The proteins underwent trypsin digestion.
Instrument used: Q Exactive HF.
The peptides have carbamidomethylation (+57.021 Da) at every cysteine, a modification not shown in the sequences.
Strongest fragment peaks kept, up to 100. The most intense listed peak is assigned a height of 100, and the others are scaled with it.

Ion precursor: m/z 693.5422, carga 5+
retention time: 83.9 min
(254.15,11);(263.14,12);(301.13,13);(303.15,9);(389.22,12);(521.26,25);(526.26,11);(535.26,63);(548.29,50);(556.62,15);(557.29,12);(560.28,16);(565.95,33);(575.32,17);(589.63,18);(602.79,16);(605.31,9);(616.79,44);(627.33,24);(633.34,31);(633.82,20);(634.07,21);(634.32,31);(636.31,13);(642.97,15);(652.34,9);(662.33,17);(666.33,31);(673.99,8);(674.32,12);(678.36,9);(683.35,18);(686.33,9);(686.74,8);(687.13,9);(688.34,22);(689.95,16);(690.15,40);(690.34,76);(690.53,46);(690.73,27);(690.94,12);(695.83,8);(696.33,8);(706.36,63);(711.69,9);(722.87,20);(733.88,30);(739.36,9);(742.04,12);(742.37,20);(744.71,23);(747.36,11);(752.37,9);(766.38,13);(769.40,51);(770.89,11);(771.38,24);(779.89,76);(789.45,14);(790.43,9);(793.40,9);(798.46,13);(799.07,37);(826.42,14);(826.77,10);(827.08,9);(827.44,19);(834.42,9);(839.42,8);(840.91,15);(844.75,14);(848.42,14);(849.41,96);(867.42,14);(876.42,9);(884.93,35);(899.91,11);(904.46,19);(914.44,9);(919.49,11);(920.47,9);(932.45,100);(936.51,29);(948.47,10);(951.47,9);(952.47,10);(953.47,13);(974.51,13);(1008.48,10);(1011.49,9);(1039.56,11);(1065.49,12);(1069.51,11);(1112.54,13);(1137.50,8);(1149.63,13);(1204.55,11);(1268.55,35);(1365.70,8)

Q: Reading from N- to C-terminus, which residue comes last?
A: Residue: lysine (K).

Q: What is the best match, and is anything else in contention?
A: YRLDGTPEHYVINHACATSENVFRPFGQGK (99%)

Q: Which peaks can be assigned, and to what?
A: {"y4": 389.22, "y6": 633.34, "y7": 789.45, "y8": 936.51, "y10": 1149.63, "y10(2+)": 575.32, "y12": 1365.70, "y12(2+)": 683.35, "y13(2+)": 733.88, "y14(2+)": 769.40, "y15(2+)": 849.41, "y16(2+)": 884.93, "y17(2+)": 953.47, "y18(3+)": 673.99, "y19(3+)": 711.69, "y20(3+)": 744.71, "y21(3+)": 799.07, "y22(3+)": 844.75, "b4": 548.29, "b5": 605.31, "b6": 706.36, "b8": 932.45, "b9": 1069.51, "b9(2+)": 535.26, "b10(2+)": 616.79, "b11(2+)": 666.33, "b12(2+)": 722.87, "b13(2+)": 779.89, "b14(2+)": 848.42, "b14(3+)": 565.95, "b15(3+)": 589.63, "b16(3+)": 642.97, "y8-NH3": 919.49, "y16-NH3(2+)": 876.42, "b2-NH3": 303.15, "b6-H2O": 688.34, "b8-H2O": 914.44, "b9-H2O(2+)": 526.26, "b13-H2O(2+)": 770.89, "b13-NH3(2+)": 771.38, "b14-H2O(2+)": 839.42, "a6": 678.36, "a8": 904.46, "int(YV)": 263.14, "int(HY)": 301.13, "y18(3+) iso1": 674.32}